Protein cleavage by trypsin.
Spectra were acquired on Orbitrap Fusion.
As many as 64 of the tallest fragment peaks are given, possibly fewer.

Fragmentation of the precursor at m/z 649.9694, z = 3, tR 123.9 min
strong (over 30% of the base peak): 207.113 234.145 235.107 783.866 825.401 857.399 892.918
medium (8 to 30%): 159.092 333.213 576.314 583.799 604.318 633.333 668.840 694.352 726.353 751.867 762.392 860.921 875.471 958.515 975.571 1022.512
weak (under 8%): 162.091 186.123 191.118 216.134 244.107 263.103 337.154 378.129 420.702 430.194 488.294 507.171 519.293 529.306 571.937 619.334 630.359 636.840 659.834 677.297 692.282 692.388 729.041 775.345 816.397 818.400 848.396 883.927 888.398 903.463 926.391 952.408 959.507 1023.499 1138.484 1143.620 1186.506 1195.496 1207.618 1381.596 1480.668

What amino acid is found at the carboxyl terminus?
K, lysine.

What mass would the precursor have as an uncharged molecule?
Taking the proton mass 1.00728 off the m/z and then multiplying by 3 gives 1946.886 Da.

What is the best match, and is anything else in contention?
* YAFDDEGKM[Oxidation]LWGWVSK - 99%

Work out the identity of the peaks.
159.09: Imm-W | 186.12: internal GK | 207.11: a2 | 216.13: y2-H2O | 234.15: y2 | 235.11: b2 | 244.11: internal WG | 263.10: internal FD | 333.21: y3 | 378.13: internal FDD | 430.19: internal DEGK | 507.17: internal FDDE | 519.29: y4 | 571.94: y14³⁺ | 576.31: y5 | 604.32: y10²⁺ | 636.84: y11-CH4SO²⁺ | 659.83: y11-H2O²⁺ | 668.84: y11²⁺ | 694.35: y12-CH4SO²⁺ | 726.35: y12²⁺ | 751.87: y13-CH4SO²⁺ | 762.39: y6 | 775.35: y13-NH3²⁺ | 783.87: y13²⁺ | 825.40: y14-CH4SO²⁺ | 848.40: y14-H2O²⁺ | 857.40: y14²⁺ | 860.92: y15-CH4SO²⁺ | 875.47: y7 | 892.92: y15²⁺ | 926.39: b8 | 958.52: y8-CH4SO | 1022.51: y8 | 1186.51: b10 | 1207.62: y10